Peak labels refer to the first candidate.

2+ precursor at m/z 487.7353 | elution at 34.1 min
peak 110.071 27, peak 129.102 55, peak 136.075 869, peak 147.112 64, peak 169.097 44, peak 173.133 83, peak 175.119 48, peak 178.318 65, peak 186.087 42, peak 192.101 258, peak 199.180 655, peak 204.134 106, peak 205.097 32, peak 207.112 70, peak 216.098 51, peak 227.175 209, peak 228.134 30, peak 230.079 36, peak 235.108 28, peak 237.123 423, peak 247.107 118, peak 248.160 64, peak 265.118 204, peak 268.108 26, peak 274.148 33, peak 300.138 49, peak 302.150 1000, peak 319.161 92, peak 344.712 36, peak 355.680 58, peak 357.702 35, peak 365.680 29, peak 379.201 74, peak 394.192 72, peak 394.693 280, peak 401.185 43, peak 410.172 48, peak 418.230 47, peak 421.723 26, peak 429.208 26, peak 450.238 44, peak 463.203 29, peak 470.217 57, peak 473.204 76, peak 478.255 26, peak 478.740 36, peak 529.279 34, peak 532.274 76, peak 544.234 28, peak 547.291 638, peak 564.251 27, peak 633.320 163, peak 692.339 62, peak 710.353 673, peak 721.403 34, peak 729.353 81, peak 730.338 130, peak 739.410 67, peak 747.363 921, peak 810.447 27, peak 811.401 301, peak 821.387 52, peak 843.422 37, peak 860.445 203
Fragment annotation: 147.112 -> y1, 248.160 -> y2, 379.201 -> y3, 450.238 -> y4, 547.291 -> y5, 274.148 -> y5++, 710.353 -> y6, 355.680 -> y6++, 811.401 -> y7, 265.118 -> b2, 129.102 -> y1-H2O, 529.279 -> y5-H2O, 692.339 -> y6-H2O, 247.107 -> b2-H2O, 410.172 -> b3-H2O, 237.123 -> a2, 300.138 -> int PAM, 401.185 -> int PAMT, 463.203 -> int YPAM, 136.075 -> imm. Y
Candidate sequences:
1. YTYPAMTK: high, 99%
PTMs: none
Molecular formula: C45H67N9O13S
Monoisotopic mass: 973.4579 Da
Error: -1.9 ppm
Matched intensity: 41%
Bonds covered: 7 of 7
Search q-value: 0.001
Order taken from the database: none

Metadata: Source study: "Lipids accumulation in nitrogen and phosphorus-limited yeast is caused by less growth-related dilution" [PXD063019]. Species in the dataset: Yarrowia lipolytica and Rhodotorula toruloides. Experimental condition: strain: IFO0880; material: cells; method: label-free data-dependent acquisition, Orbitrap Fusion Lumos. The protease here was trypsin. The spectra were recorded with HCD fragmentation.